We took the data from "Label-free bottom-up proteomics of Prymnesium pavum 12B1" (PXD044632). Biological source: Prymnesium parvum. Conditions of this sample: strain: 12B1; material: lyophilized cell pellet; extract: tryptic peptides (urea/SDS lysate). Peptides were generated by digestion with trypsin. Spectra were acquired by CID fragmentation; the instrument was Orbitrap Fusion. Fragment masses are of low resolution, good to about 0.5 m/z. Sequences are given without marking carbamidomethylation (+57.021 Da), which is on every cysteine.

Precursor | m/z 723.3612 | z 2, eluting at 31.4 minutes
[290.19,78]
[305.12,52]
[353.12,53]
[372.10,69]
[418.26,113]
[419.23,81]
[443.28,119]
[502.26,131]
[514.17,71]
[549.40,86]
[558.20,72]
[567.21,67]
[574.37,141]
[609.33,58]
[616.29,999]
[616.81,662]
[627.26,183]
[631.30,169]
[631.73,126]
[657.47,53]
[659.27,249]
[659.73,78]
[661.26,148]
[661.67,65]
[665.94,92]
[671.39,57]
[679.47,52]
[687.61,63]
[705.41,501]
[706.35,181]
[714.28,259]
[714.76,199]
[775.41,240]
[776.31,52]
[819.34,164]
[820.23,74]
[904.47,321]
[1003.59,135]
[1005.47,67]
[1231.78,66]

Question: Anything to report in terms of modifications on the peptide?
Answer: No reportable modification.

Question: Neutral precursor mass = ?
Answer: Result 1444.708 Da; calc: (m/z − 1.00728) × 2.

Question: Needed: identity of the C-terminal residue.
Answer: D, aspartate.

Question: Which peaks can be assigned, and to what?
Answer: y2 at 290.19, y3 at 418.26, y5 at 574.37, y6 at 661.26, y7 at 775.41, y8 at 904.47, y9 at 1003.59, y9++ at 502.26, y11++ at 631.30, b4 at 443.28, b6 at 671.39, a5 at 514.17, p-H2O++ at 714.28, y7 isotope at 776.31

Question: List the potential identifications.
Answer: ALEEVENSGVKRD
Estimated probability: 99%

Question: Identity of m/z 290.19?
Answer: That peak, m/z 290.19, is y2: the last 2 residues (RD), charge 1+.

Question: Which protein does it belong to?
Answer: Thioredoxin-like fold domain-containing protein (AB1Y20_015803, A0AB34JYT0), residues 226 to 238.

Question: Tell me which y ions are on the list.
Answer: y2, y3, y5, y6, y7, y8, y9 and y11.

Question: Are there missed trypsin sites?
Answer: The number of missed sites is 2: after K11 and R12.